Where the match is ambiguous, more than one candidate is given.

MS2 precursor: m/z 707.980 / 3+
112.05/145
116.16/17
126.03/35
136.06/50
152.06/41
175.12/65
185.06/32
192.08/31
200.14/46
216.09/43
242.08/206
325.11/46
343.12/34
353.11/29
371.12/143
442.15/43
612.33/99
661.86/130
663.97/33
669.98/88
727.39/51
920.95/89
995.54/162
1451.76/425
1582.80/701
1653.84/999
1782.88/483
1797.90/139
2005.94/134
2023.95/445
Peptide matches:
1. S[Phospho]DGEAMEVIDIAHIDRDR, high, 99%
Mods: phosphorylation on S1
Elemental formula: C83H137N26O35PS
Share of listed intensity explained: 70%
Cleavages seen: 8 of 17
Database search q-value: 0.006
Source protein: SCP domain-containing protein (A0A913XJ03)
Position in protein: 1061-1078
Observed mass: 2120.918 Da
Residues the ladder does not order: S1-G3, I9-D10, I11-D17
Matched peaks:
175.12  y1
185.06  b2-H3PO4
242.08  b3-H3PO4
371.12  b4-H3PO4
442.15  b5-H3PO4
612.33  y10^2
661.86  y11^2
995.54  y8
1451.76  y12
1582.80  y13
1653.84  y14
1782.88  y15

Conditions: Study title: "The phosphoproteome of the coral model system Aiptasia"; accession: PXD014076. Sample origin: Exaiptasia diaphana. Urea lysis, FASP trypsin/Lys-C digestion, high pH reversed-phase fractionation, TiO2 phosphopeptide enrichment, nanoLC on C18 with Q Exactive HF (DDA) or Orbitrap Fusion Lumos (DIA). Sample details: material: whole anemones; extract: TiO2 phosphopeptide enrichment after high pH fractionation. For digestion, trypsin was used. Fragment peaks have been charge-reduced to 1+ wherever their charge could be determined.